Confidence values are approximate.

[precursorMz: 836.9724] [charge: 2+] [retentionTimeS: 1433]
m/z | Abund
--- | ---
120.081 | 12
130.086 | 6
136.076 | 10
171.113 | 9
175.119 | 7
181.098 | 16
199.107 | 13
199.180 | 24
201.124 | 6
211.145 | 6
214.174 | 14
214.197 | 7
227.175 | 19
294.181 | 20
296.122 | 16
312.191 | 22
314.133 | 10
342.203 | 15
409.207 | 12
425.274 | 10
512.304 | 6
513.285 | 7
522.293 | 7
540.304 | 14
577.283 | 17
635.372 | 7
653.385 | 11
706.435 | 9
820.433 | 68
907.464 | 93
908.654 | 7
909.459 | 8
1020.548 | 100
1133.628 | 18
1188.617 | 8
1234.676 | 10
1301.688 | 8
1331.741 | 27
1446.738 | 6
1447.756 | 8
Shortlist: {"LLDPTILSPTFTAQR": "99%"}
Mods: none
Calculated mass: 1671.9196 Da
Precursor mass error: +6.4 ppm
Bond coverage: 8 of 14
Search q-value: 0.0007
Peak identities: 175.119 y1 | 820.433 y7 | 907.464 y8 | 1020.548 y9 | 1133.628 y10 | 1234.676 y11 | 1331.741 y12 | 227.175 b2 | 342.203 b3 | 540.304 b5 | 653.385 b6 | 522.293 b5-H2O | 635.372 b6-H2O | 199.180 a2 | 171.113 internal PT-CO | 181.098 internal PT-H2O | 199.107 internal PT | 201.124 internal LS | 294.181 internal PTI-H2O | 296.122 internal DPT-H2O | 312.191 internal PTI | 314.133 internal DPT | 425.274 internal PTIL | 120.081 imm. F

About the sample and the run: The protease here was trypsin. Instrument: Q Exactive HF; fragmentation: HCD.